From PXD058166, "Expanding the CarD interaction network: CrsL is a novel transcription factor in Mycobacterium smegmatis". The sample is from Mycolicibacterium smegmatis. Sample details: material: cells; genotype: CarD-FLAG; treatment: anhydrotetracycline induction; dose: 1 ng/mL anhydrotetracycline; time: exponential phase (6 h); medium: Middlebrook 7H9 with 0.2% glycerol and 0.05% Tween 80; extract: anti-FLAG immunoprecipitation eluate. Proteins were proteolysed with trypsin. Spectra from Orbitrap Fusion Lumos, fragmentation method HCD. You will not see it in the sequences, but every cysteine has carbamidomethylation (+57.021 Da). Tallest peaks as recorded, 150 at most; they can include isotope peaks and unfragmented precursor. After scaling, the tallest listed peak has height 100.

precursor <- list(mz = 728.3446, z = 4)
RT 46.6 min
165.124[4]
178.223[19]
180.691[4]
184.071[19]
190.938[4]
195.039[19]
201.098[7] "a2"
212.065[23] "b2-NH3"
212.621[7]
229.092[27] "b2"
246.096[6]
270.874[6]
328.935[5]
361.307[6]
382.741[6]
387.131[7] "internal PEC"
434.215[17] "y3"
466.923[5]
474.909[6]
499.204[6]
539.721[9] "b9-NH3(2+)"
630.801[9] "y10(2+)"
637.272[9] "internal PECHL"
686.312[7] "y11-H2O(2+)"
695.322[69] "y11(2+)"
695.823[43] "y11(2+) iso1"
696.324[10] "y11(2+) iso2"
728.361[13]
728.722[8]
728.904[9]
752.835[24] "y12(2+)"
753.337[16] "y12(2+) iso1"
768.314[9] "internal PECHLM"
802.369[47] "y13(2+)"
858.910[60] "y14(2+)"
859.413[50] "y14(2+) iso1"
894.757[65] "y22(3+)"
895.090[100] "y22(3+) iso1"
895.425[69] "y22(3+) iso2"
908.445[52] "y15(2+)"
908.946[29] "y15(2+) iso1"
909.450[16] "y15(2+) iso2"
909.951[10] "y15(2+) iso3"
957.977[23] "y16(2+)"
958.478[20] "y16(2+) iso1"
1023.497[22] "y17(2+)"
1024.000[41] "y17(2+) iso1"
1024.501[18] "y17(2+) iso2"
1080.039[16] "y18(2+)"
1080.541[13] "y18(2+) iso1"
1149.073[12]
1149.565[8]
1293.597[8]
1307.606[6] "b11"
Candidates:
1) NNPECHLMVVLVDERPEEVTDMQR, 90%
PTMs: only the fixed ones | Theoretical neutral mass: 2909.3470 Da | Precursor mass error: +0.8 ppm | Protein match: Transcription termination factor Rho (rho, I7G6F1) | Species: Mycolicibacterium smegmatis | Measured neutral mass: 2909.349 Da | Order not shown by the fragments: P3-H6, R15-D21, M22-R24